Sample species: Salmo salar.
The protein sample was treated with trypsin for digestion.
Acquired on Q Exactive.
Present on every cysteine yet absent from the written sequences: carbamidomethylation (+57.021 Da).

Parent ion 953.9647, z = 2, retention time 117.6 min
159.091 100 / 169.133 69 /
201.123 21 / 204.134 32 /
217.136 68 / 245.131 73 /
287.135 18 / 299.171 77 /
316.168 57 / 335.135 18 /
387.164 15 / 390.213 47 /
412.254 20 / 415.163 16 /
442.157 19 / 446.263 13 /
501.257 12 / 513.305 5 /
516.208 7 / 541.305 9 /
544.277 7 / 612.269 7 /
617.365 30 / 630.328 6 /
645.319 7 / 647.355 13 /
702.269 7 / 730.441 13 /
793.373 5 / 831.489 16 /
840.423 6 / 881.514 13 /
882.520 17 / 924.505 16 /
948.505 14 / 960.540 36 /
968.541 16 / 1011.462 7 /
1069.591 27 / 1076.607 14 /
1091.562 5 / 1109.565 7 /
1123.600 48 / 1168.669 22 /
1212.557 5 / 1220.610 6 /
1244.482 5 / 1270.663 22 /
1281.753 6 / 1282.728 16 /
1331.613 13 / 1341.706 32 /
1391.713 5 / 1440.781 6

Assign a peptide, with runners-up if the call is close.
- (+42.01)-ADWTDAEKSTISAVWGK (secure)

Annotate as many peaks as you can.
159.09 (W immonium), 204.13 (y2), 387.16 (a3), 390.21 (y3), 415.16 (b3), 516.21 (b4), 630.33 (y6-NH3), 647.36 (y6), 702.27 (b6), 948.51 (y9), 1076.61 (y10), 1391.71 (y13)

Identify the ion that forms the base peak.
m/z 159.091, ion W immonium, the immonium ion of tryptophan.